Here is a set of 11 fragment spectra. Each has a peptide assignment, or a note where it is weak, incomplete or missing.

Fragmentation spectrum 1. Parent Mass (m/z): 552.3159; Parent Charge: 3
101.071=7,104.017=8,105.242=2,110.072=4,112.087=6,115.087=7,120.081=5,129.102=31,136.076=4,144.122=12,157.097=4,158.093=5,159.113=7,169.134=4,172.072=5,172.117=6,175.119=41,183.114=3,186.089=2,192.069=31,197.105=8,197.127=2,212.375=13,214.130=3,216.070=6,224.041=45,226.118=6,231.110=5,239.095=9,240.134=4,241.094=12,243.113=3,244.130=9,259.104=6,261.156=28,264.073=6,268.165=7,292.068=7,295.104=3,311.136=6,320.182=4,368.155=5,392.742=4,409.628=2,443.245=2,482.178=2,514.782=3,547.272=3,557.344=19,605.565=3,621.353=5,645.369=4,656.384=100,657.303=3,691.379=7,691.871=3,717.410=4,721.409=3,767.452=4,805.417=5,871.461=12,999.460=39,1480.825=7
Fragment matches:
y1 175.12
y7 645.37
y9 871.46
y12^2 621.35
y14^2 721.41
b2 214.13
b7^2 392.74
b14^2 691.38
b15 1480.83
y1-17 158.09
b2-17 197.11
b7-17 767.45
R-17 immonium 112.09
ID: GRSLTLRPEGTAAAVR [90%]
Error: -1.0 ppm
Protein match: Histidine--tRNA ligase (hisS, O32039)
Location: 73-88
Neutral mass: 1653.926 Da
Residues the ladder does not order: G1-R2, S3-L4, T5-R7, P8-E9, G10-A14

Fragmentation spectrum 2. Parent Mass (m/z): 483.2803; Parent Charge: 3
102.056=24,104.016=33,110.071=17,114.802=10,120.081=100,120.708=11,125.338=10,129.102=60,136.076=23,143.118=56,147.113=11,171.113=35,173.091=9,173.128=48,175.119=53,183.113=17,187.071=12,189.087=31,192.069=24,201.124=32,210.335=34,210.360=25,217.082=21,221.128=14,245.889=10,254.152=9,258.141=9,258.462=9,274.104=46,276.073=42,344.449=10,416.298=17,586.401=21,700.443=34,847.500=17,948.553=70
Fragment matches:
y1 175.12
y3 416.30
y5 586.40
y6 700.44
y7 847.50
y8 948.55
b2 201.12
b2-18 183.11
a2 173.13
int. GI-28 143.12
int. GI 171.11
int. EG 187.07
int. SE-28 189.09
int. SE 217.08
int. SEG 274.10
E immonium 102.06
F immonium 120.08
ID: LSEGITFNGLLKR [99%]
Error: -0.3 ppm
Protein match: Surfactin synthase subunit 3 (srfAC, Q08787)
Location: 308-320
Neutral mass: 1446.819 Da
Residues the ladder does not order: L1-S2, E3-I5, G9-L10, L11-K12

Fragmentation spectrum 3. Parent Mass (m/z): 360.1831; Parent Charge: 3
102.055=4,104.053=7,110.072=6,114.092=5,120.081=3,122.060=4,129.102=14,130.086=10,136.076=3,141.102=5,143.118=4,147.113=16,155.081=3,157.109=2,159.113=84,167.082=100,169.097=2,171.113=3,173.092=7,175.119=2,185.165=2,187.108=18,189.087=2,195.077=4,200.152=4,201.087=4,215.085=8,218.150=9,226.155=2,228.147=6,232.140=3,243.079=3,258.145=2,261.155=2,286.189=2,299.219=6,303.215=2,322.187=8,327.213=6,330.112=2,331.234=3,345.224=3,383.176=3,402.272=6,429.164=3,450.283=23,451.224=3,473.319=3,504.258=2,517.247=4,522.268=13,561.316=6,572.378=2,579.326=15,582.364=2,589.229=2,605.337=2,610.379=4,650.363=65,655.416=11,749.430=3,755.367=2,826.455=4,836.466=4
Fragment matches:
y1 175.12
y2 322.19
y3 450.28
y1-18 157.11
a1 102.06
M immonium 104.05
F immonium 120.08
ID: EDVPMGKFR [85%]; or another sequence or form [15%]
Error: -0.2 ppm
Protein match: Uncharacterized protein YurT (yurT, O32161)
Location: 30-38
Neutral mass: 1077.527 Da
Residues the ladder does not order: E1-G6

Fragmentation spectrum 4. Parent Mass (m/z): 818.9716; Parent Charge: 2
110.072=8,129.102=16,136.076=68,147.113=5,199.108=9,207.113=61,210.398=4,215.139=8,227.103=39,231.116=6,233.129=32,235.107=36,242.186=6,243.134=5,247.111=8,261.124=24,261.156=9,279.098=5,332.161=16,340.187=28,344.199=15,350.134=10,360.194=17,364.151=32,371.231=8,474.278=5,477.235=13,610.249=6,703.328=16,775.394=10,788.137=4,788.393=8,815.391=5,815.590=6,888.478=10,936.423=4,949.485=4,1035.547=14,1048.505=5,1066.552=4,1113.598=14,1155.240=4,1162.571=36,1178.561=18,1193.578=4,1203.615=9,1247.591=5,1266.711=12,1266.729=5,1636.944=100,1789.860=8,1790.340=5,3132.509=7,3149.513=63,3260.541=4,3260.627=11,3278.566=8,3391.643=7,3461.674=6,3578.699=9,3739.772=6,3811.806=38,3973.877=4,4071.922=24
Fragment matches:
y13 1266.71
b2 242.19
b3 371.23
b9-17 949.49
parent 1636.94
ID: IKEPNALAEGIAAALR [60%]; or another sequence or form [40%]
Neutral mass: 1635.929 Da

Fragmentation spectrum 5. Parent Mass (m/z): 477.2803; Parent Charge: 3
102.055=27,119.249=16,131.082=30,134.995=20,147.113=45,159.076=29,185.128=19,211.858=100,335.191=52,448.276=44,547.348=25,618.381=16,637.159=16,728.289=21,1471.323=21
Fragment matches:
y1 147.11
y3 335.19
y4 448.28
y5 547.35
y6 618.38
b2 159.08
a2 131.08
int. AL 185.13
E immonium 102.06
ID: SALNALELAVLSTK [90%]
Error: +0.2 ppm
Protein match: Replication-associated recombination protein A (rarA, O34528)
Location: 194-207
Neutral mass: 1428.819 Da
Residues the ladder does not order: S1-A2, L3-L8, S12-T13

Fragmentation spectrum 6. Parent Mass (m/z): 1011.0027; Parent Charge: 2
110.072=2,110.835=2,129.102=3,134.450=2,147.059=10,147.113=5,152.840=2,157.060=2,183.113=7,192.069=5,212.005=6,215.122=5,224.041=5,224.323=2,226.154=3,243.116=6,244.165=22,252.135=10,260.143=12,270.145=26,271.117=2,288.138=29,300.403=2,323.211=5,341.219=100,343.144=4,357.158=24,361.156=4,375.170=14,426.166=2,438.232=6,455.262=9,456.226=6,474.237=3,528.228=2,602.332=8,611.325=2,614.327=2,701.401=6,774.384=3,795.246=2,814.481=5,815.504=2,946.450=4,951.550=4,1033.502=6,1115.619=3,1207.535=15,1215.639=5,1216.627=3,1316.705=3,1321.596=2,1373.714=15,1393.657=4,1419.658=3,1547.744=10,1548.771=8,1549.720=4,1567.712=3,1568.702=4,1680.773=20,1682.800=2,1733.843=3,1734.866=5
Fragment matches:
y1 147.11
y2 244.17
y3 341.22
y4 455.26
y5 602.33
y6 701.40
y7 814.48
y8 951.55
y10 1215.64
y11 1316.71
y12 1373.71
y13 1547.74
y13^2 774.38
y15 1733.84
b2 288.14
b3 375.17
b4 474.24
b10 1207.54
b12 1419.66
b14 1680.77
y1-18 129.10
y2-18 226.15
y4-17 438.23
b3-18 357.16
b4-18 456.23
a2 260.14
int. C[+71.0371]SV-18 343.14
int. C[+71.0371]SV 361.16
H immonium 110.07
ID: IC[+71.0371]SVC[+71.0371]GTTYHLVFNPPK [90%]
Protein match: Adenylate kinase (adk, P16304)
Location: 129-145
Neutral mass: 2019.991 Da

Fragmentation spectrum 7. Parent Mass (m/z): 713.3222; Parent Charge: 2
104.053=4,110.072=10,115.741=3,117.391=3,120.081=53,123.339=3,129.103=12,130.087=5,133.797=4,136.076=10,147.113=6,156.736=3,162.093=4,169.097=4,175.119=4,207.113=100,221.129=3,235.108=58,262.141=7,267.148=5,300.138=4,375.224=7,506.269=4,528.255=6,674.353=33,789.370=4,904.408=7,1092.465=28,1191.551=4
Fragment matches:
y1 147.11
y2 262.14
y3 375.22
y4 506.27
y6 674.35
y7 789.37
y8 904.41
y10 1092.47
y11 1191.55
b2 235.11
y1-18 129.10
y1-17 130.09
a2 207.11
int. PA 169.10
int. PAM 300.14
M immonium 104.05
F immonium 120.08
ID: SFVGMDDPAMLDK [99%]
Error: -1.2 ppm
Protein match: HTH-type transcriptional regulator IolR (iolR, P46337)
Location: 149-161
Neutral mass: 1424.630 Da
Residues the ladder does not order: S1-F2, G4-M5, P8-A9

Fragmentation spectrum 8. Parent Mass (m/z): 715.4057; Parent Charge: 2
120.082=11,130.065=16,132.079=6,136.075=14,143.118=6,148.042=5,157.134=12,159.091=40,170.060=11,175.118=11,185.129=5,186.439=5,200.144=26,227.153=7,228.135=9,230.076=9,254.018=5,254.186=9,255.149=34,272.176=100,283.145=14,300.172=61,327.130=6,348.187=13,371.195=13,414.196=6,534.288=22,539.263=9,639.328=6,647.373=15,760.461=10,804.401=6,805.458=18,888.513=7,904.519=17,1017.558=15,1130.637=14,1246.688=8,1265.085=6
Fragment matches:
y3 348.19
y5 534.29
y6 647.37
y7 760.46
y8 888.51
y9 1017.56
y10 1130.64
b2 300.17
a2 272.18
int. IEQ 371.20
W immonium 159.09
ID: WLIEQILSVNSK [99%]
Error: -0.6 ppm
Protein match: Protein phosphatase PrpC (prpC, O34779)
Location: 75-86
Neutral mass: 1428.797 Da
Residues the ladder does not order: W1-L2, S8-V9, N10-K12

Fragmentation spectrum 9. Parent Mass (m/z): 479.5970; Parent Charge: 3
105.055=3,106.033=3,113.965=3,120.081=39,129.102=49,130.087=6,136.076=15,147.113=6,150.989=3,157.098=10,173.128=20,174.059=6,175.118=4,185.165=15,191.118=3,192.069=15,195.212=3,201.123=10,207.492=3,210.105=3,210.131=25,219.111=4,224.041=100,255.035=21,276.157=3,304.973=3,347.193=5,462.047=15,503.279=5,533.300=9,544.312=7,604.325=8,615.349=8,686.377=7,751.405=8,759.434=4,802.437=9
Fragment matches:
y1 147.11
y2 276.16
y3 347.19
y5 533.30
y6 604.33
y7 751.41
b5 544.31
b6 615.35
b7 686.38
y1-18 129.10
y1-17 130.09
F immonium 120.08
ID: KSSLQAAFASVAEK [99%]
Error: +1.4 ppm
Protein match: Formyltetrahydrofolate deformylase (purU, O34990)
Location: 77-90
Neutral mass: 1435.769 Da
Residues the ladder does not order: K1-Q5, S10-V11

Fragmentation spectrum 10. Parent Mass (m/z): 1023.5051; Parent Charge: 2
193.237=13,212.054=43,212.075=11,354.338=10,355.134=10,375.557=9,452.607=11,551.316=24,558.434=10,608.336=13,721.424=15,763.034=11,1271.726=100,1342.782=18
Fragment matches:
y4 551.32
y5 608.34
y6 721.42
y12 1271.73
y13 1342.78
ID: ESDEDQAPSGPLVIGYQIK [90%]
Error: +0.2 ppm
Protein match: DNA polymerase III PolC-type (polC, P13267)
Location: 202-220
Neutral mass: 2044.996 Da
Residues the ladder does not order: E1-Q6, P8-V13, Y16-K19

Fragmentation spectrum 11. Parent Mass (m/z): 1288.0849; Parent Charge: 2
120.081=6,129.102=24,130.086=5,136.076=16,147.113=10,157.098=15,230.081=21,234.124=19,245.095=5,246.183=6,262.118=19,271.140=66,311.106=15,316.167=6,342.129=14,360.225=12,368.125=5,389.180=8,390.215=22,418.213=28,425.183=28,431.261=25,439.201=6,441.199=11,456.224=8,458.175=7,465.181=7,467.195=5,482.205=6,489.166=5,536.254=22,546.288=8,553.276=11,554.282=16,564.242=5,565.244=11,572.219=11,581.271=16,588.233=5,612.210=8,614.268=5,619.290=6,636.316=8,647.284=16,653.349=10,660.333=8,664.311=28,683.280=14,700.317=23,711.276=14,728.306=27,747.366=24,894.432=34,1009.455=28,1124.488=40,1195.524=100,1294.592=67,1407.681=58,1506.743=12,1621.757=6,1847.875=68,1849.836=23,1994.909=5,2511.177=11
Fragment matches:
y1 147.11
y2 246.18
y3 360.23
y4 431.26
y5 546.29
y6 660.33
y7 747.37
y8 894.43
y9 1009.46
y10 1124.49
y11 1195.52
y12 1294.59
y13 1407.68
y14 1506.74
y15 1621.76
y17 1847.88
y18 1994.91
b2 157.10
b3 271.14
b4 418.21
b5 581.27
b6 728.31
y1-17 130.09
b5-17 564.24
b6-64 664.31
b6-17 711.28
a2 129.10
a4 390.22
a5 553.28
a6 700.32
int. NF-28 234.12
int. M(+15.99)P 245.10
int. NF 262.12
int. YM(+15.99) 311.11
int. PED 342.13
int. NFY 425.18
int. PEDV 441.20
int. FYM(+15.99) 458.18
int. M(+15.99)PED 489.17
int. PEDVL 554.28
int. NFYM(+15.99) 572.22
int. PEDVLV 653.35
F immonium 120.08
Y immonium 136.08
ID: GVNFYM(+15.99)PEDVLVADDFSNDANVK [99%]
Error: -1.2 ppm
Protein match: Phosphoglycerate kinase (pgk, P40924)
Location: 257-279
Neutral mass: 2574.155 Da
Residues the ladder does not order: G1-V2, P7-E8

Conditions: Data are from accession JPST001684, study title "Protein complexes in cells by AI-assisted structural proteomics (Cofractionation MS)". Sample: Bacillus subtilis subsp. subtilis str. 168. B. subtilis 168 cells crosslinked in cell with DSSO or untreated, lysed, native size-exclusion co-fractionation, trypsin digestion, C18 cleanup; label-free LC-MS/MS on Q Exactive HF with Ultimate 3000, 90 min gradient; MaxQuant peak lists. Proteins were cut into peptides with trypsin.